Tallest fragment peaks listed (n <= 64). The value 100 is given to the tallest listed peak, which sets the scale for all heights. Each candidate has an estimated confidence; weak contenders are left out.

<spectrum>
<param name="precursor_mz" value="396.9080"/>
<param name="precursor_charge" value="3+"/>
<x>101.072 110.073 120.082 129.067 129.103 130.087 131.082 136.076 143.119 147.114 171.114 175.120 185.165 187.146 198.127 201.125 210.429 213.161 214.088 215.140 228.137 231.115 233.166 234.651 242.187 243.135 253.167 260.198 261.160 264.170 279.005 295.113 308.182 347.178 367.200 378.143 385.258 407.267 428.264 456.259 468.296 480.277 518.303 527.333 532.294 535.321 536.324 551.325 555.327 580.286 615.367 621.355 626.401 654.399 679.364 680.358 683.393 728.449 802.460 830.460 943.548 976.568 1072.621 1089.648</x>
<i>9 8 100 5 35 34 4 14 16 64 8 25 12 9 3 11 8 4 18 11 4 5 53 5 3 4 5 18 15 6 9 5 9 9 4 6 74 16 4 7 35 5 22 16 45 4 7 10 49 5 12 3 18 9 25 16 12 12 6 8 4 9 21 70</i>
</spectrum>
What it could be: {"VLRGEVQFLK": "99%"}
PTMs: none; Calculated mass: 1187.7026 Da; Explained intensity: 56%; Bond coverage: 7 of 9; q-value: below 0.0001; Source protein: Central glycolytic genes regulator (cggR, O32253); Species: Bacillus subtilis; Neutral mass: 1187.702 Da; Stretches of unproven order: R3-E5
Explained peaks:
m/z 101.072: immonium Q
m/z 120.082: immonium F
m/z 129.103: y1-H2O
m/z 130.087: y1-NH3
m/z 147.114: y1
m/z 185.165: a2
m/z 213.161: b2
m/z 228.137: int. VQ
m/z 233.166: int. FL-CO
m/z 242.187: y2-H2O
m/z 260.198: y2
m/z 261.160: int. FL
m/z 407.267: y3
m/z 456.259: b8-H2O^2
m/z 480.277: y8-NH3^2
m/z 518.303: y4-NH3
m/z 527.333: a5
m/z 535.321: y4
m/z 536.324: y9-H2O^2
m/z 555.327: b5
m/z 626.401: a6
m/z 654.399: b6
m/z 976.568: y8
m/z 1072.621: y9-NH3
m/z 1089.648: y9

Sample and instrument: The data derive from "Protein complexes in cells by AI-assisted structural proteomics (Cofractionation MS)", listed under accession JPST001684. The material is from Bacillus subtilis subsp. subtilis str. 168. Recorded for this sample: strain: 168. The proteins had been digested by trypsin. The peptides were measured on Q Exactive.